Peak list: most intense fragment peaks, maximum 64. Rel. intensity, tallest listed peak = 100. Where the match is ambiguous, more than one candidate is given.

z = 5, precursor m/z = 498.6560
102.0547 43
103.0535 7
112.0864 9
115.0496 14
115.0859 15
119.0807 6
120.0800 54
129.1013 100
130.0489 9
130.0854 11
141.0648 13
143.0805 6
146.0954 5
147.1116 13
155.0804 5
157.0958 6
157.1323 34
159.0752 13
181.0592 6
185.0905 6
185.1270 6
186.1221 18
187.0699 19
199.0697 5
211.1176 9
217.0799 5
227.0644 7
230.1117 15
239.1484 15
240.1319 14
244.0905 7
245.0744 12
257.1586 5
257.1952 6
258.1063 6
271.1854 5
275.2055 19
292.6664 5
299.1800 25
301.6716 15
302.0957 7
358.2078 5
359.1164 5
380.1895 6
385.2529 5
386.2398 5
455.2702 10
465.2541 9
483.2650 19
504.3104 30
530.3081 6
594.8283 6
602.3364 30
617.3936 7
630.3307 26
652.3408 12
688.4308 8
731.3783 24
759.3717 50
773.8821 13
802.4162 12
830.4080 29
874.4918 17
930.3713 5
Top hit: AARPSFEAIGGEDEGKGEAITQKK (prob. 0.99)
Modified residues: none | Chemical formula: C106H173N31O38 | Calculated monoisotopic mass: 2488.2558 Da | Error: -4.9 ppm | Explained intensity: 87% | Bonds covered: 16 of 23 | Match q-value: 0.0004 | Order taken from the database: P4-S5, G10-E12, G15-K16, G17-E18, T21-Q22
Peaks accounted for: 147.1116 y1, 275.2055 y2, 504.3104 y4, 617.3936 y5, 688.4308 y6, 874.4918 y8, 530.3081 y10^2, 594.8283 y11^2, 652.3408 y12^2, 773.8821 y15^2, 143.0805 b2, 299.1800 b3, 483.2650 b5, 630.3307 b6, 759.3717 b7, 380.1895 b7^2, 830.4080 b8, 129.1013 y1-H2O, 130.0854 y1-NH3, 257.1952 y2-H2O, 385.2529 y3-H2O, 386.2398 y3-NH3, 465.2541 b5-H2O, 115.0859 a2, 271.1854 a3, 455.2702 a5, 602.3364 a6, 731.3783 a7, 802.4162 a8, 115.0496 int GG, 157.0958 int PS-CO, 157.1323 int AI-CO, 159.0752 int GE-CO, 185.0905 int PS, 185.1270 int AI, 186.1221 int GK, 187.0699 int GE, 217.0799 int ED-CO, 227.0644 int ED-H2O, 230.1117 int TQ, 244.0905 int GGE, 245.0744 int ED, 257.1586 int QK, 258.1063 int GEA, 302.0957 int GED, 358.2078 int TQK, 359.1164 int GGED, 102.0547 imm E, 112.0864 imm R-NH3, 120.0800 imm F

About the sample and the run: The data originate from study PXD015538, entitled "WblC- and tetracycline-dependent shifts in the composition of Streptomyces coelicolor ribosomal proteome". Sample from Streptomyces coelicolor A3(2). Sample details: strain: A3(2); material: 70S ribosome fraction; genotype: wblC deletion mutant; treatment: tetracycline; dose: 0.25 µg/ml; time: 2 h. Digestion was done with trypsin. Measured on Q Exactive (HCD).